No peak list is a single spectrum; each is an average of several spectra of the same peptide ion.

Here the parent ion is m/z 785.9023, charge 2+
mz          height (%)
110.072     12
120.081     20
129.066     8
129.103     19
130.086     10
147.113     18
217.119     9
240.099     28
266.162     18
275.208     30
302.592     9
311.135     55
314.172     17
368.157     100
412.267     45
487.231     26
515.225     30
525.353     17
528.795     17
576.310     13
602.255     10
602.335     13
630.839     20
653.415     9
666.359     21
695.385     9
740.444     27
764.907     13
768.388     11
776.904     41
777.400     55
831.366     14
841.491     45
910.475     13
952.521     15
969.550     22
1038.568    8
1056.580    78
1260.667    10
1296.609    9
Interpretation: Q[Gln->pyro-Glu]QAGFSQTSQIHKK
Chance of being right: 99%
Formula: C68H107N21O22
Calculated mass: 1569.7900 Da
Explained intensity: 90%
Stretches of unproven order: Q1-Q2
Ion assignments:
| m/z | ion |
|---|---|
| 147.113 | y1 |
| 275.208 | y2 |
| 412.267 | y3 |
| 525.353 | y4 |
| 653.415 | y5 |
| 740.444 | y6 |
| 841.491 | y7 |
| 969.550 | y8 |
| 1056.580 | y9 |
| 528.795 | y9^2 |
| 602.335 | y10^2 |
| 1260.667 | y11 |
| 630.839 | y11^2 |
| 666.359 | y12^2 |
| 240.099 | b2 |
| 311.135 | b3 |
| 368.157 | b4 |
| 515.225 | b5 |
| 602.255 | b6 |
| 831.366 | b8 |
| 1296.609 | b12 |
| 129.103 | y1-18 |
| 130.086 | y1-17 |
| 952.521 | y8-17 |
| 1038.568 | y9-18 |
| 487.231 | a5 |
| 776.904 | precursor-18^2 |
| 129.066 | internal AG |
| 266.162 | internal HK |
| 110.072 | immonium H |
| 120.081 | immonium F |
| 777.400 | precursor-18^2 isotope |

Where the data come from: Organism(s): Escherichia coli. Fragmented using HCD.